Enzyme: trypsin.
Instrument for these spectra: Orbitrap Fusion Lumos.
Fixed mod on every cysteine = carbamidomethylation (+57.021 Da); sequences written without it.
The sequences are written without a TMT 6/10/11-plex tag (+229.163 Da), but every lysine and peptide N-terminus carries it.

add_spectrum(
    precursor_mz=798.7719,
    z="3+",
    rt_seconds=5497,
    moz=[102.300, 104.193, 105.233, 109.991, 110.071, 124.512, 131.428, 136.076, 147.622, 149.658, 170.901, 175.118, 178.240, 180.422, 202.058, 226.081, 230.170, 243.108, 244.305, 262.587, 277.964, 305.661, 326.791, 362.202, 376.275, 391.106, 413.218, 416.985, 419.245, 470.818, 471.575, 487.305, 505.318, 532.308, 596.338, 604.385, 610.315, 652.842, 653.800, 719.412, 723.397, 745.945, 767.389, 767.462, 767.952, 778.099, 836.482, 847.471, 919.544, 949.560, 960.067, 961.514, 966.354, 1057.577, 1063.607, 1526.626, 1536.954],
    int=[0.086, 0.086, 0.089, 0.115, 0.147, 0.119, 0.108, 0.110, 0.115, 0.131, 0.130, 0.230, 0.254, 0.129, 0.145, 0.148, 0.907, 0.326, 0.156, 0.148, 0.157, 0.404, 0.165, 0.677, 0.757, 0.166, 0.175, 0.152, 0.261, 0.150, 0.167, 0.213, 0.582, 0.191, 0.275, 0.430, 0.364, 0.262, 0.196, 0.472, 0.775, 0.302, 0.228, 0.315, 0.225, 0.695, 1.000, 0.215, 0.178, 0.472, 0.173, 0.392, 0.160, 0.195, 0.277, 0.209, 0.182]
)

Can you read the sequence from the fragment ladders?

The 3+ precursor ion, m/z 798.7719, has neutral mass 2393.294 Da.

y ladder, starting at 19.018 for water plus a proton, read from the C-terminus:
y1 376.275: +357.257 = K(+229.16)
y2 505.318: +129.043 = E
y3 604.385: +99.067 = V
y4 719.412: +115.027 = D
y5 847.471: +128.059 = Q
y6 961.514: +114.043 = N
Gap from the last y ion to MH+: 1432.79 = a stretch that the mass alone does not identify

We read the b series from the N-terminus, starting from a proton (1.007):
b? 610.315: +609.308 = a stretch that the mass alone does not identify
b? 723.397: +113.082 = L/I
b? 836.482: +113.085 = L/I
b? 949.560: +113.078 = L/I
b? 1063.607: +114.047 = N

Joining the ladders at b 1063.607 and y 961.514: 370.19 = a stretch that the mass alone does not identify

These steps get as far as <gap 609.308>LLLN<gap 370.19>NQDVEK, leaving the gaps open. Any L could be I.

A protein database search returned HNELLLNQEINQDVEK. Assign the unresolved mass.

609.308 Da is (tmt)-HNE, whose residues add up to 609.307.
370.19 Da is QEI, whose residues add up to 370.185.
Total: 2393.296 Da calculated, 2393.294 Da from the precursor.

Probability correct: 99%
Explained peaks: 110.071 imm. H; 230.170 tag ion; 243.108 internal-NQ; 305.661 b3(2+); 362.202 b4(2+); 376.275 y1; 487.305 y2-H2O; 505.318 y2; 532.308 b7(2+); 596.338 b8(2+); 604.385 y3; 610.315 b3; 719.412 y4; 723.397 b4; 836.482 b5; 847.471 y5; 949.560 b6; 961.514 y6; 1057.577 y7-NH3; 1063.607 b7